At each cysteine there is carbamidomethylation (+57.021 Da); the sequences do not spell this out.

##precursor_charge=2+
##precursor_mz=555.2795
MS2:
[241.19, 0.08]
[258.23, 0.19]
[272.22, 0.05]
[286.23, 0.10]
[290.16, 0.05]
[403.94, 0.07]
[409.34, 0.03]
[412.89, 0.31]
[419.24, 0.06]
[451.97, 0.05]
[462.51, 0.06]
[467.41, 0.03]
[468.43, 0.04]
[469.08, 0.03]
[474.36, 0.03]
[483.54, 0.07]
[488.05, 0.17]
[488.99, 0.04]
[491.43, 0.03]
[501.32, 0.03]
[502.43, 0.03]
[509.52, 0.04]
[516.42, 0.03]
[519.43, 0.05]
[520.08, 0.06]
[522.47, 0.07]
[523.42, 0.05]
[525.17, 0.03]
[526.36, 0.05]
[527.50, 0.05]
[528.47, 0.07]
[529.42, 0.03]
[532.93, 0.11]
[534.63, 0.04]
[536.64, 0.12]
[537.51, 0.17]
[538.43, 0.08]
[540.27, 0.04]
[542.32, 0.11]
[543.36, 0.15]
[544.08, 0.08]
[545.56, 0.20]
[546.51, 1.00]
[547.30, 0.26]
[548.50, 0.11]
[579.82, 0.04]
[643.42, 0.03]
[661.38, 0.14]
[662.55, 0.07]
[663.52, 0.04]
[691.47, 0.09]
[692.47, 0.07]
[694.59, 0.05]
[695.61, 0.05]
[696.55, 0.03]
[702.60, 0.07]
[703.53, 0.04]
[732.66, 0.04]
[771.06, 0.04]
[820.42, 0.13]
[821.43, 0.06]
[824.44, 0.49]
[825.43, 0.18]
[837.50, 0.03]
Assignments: 546.51: precursor-H2O++; 824.44: y6+; 412.89: y6++; 258.23: a2+; 825.43: y6+ isotope; 543.36: y4-NH3+; 661.38: y5+; 820.42: b6-H2O+; 542.32: y4-H2O+; 286.23: b2+; 662.55: y5+ isotope; 272.22: y2+; 643.42: y5-H2O+
Likeliest peptide: WVYTCKPR (90%)
PTMs: only the fixed ones
Calculated monoisotopic mass: 1108.5488 Da
Bond coverage: 3 of 7
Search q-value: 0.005
Neutral mass: 1108.544 Da

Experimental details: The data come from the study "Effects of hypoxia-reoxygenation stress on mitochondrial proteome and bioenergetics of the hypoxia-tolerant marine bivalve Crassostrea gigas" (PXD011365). The sample material stems from Magallana gigas. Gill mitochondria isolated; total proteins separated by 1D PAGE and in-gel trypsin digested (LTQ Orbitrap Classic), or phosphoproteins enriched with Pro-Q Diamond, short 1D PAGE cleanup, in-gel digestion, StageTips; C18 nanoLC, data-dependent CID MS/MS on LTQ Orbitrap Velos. Sample details: material: gill mitochondria; extract: phosphoprotein-enriched mitochondrial proteins. Proteolytic enzyme: trypsin. Expect fragment mass errors of up to 0.5 m/z.